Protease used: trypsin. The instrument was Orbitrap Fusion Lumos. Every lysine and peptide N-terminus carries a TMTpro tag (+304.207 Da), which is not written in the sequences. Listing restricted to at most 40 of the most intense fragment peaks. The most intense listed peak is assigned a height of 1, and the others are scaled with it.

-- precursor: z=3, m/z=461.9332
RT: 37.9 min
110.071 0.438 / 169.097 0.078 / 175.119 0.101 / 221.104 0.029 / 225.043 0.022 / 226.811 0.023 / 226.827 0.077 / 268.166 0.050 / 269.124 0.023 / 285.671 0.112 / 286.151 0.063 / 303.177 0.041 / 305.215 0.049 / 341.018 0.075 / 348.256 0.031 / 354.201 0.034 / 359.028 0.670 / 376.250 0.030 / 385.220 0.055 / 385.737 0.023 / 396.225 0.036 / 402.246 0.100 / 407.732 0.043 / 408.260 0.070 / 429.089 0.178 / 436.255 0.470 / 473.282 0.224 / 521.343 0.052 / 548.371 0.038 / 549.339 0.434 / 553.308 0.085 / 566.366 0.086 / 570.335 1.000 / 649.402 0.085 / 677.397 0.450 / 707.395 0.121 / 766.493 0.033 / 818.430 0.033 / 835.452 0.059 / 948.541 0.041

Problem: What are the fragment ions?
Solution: Imm-H at 110.07 | int(PA) at 169.10 | y1 at 175.12 | int(PAV) at 268.17 | y5(2+) at 285.67 | y2-NH3 at 286.15 | y2 at 303.18 | intact tag at 305.22 | y6(2+) at 354.20 | y3-NH3 at 385.22 | int(PAVQ) at 396.23 | y3 at 402.25 | b4(2+) at 407.73 | a1 at 408.26 | b1 at 436.26 | y4 at 473.28 | a2 at 521.34 | b2 at 549.34 | y5-NH3 at 553.31 | y5 at 570.34 | a3 at 649.40 | b3 at 677.40 | y6 at 707.40 | y7-NH3 at 818.43 | y7 at 835.45 | y8 at 948.54

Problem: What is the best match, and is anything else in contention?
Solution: {"MIQHPAVQR": "very strong, 99%"}

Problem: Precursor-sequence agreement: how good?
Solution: We calculate m/z 461.9332, so the error is 0.0 ppm.